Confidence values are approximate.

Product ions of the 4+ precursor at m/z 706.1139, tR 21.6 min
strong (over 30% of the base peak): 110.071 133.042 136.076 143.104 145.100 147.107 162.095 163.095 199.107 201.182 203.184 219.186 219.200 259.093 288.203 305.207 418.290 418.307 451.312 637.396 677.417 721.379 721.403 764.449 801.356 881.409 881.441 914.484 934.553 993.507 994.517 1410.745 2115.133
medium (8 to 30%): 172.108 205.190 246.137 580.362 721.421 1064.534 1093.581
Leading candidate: [iTRAQ8plex]-LSTDC[Carbamidomethyl]IVMQNHHFGISPEK[iTRAQ8plex] (99%)
Mods: an iTRAQ 8-plex tag on the N-terminus, carbamidomethylation on C5 and an iTRAQ 8-plex tag on K19
Elemental formula: C109[13C]14H197N33[15N]2O36S2
Calculated monoisotopic mass: 2820.4512 Da
Error: -8.8 ppm
Share of listed intensity explained: 37%
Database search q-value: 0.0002
Source protein: folate gamma-glutamyl hydrolase (Ahy_B08g092264, A0A444Y3F7)
Location: 113-131
Fragment annotation:
ion	m/z
y1	451.312
H immonium	110.071
y3	677.417
b1	418.290
y13++	914.484
b4	721.403
C(cam) immonium	133.042
b5	881.441
b6	994.517
y4	764.449
y6	934.553
y2	580.362
b7	1093.581
b16-NH3++	1064.534

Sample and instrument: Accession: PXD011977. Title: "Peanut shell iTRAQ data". The specimen is from Arachis hypogaea. The sample: run type: fraction series; material: shell; extract: high-pH reversed-phase peptide fraction; itraq channels: mixed treatment conditions. Digestion of the proteins employed trypsin. Acquired on TripleTOF 5600.